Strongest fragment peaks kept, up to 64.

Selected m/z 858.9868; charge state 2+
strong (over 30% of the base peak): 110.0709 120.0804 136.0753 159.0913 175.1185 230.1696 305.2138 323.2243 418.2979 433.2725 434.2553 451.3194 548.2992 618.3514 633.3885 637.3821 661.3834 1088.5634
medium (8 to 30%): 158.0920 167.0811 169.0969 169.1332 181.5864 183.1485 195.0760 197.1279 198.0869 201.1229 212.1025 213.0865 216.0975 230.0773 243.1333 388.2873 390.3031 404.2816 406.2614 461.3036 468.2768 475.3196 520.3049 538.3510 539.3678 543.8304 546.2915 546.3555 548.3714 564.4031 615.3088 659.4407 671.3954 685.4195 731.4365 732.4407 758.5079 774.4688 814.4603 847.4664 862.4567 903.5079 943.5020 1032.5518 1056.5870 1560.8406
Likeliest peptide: (tmtpro)-ENILEEFSK(tmtpro) (99%)
Calculated monoisotopic mass: 1715.9591 Da
Backbone bonds with an ion: 8 of 8
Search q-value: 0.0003
Neutral mass: 1715.959 Da
Residues the ladder does not order: none
Marked peaks: 451.3194 (y1), 538.3510 (y2), 685.4195 (y3), 814.4603 (y4), 943.5020 (y5), 1056.5870 (y6), 434.2553 (b1), 548.2992 (b2), 661.3834 (b3), 774.4688 (b4), 903.5079 (b5), 1032.5518 (b6), 406.2614 (a1), 520.3049 (a2), 633.3885 (a3), 120.0804 (imm. F), 305.2138 (whole tag)
Probably mixed in: (tmtpro)-QGQIDNQYQSLLELGEK(tmtpro) [z=3] - 618.3514 (b3), 637.3821 (y3), 731.4365 (b4), 1088.5634 (b7)

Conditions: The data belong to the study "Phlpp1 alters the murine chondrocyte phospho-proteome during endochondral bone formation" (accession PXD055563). In terms of species, the sample is from Mus musculus. Protease used: trypsin. The mass spectrometer used for acquisition was Orbitrap Fusion Lumos.